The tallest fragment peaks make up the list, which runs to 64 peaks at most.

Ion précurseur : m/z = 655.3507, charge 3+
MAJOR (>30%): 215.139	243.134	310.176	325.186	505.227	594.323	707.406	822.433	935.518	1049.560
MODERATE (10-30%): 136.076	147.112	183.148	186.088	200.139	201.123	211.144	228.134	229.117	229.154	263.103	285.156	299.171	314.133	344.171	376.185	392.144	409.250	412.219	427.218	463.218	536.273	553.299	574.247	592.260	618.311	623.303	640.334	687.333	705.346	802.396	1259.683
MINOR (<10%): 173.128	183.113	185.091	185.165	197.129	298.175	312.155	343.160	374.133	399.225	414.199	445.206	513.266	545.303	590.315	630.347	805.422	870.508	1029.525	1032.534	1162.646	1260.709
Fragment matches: 822.43 [y7] | 594.32 [y5] | 707.41 [y6] | 243.13 [b2] | 215.14 [a2] | 1049.56 [y9] | 310.18 [y2] | 935.52 [y8] | 325.19 [PLN internal] | 505.23 [b4] | 201.12 [IS internal] | 183.15 [PL-CO internal] | 687.33 [b6-H2O] | 147.11 [y1] | 200.14 [LN-CO internal] | 705.35 [b6] | 228.13 [LN internal] | 229.12 [DI internal] | 553.30 [PLNLD internal] | 285.16 [GQV internal] | 211.14 [PL internal] | 412.22 [SPLN internal] | 136.08 [Imm-Y] | 618.31 [b5] | 802.40 [b7] | 186.09 [GQ internal] | 463.22 [FDIS internal] | 263.10 [FD internal] | 376.19 [FDI internal] | 392.14 [EFD internal] | 299.17 [IGQ internal] | 183.11 [IS-H2O internal] | 590.32 [a5] | 343.16 [NLD internal] | 414.20 [DIGQ internal] | 1032.53 [y9-NH3] | 1162.65 [y10] | 630.35 [y11^2] | 374.13 [EFD-H2O internal] | 298.18 [ISP internal] | 185.09 [SP internal] | 173.13 [IS-CO internal] | 399.23 [LDIG internal] | 1029.53 [b9]
Best candidate: LEFDISPLNLDIGQVYK, confident
Formula: C91H142N20O28
Explained intensity: 83%
Bonds covered: 12 of 16
Protein match: L-aminoadipate-semialdehyde dehydrogenase-phosphopantetheinyl transferase (AASDHPPT, F1MS62)
Species: Bos taurus
Neutral mass: 1963.030 Da

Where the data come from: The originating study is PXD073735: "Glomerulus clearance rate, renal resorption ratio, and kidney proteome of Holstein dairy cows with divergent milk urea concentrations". Sample species: Bos taurus. Digestion protease: trypsin. Instrument used: Q Exactive HF.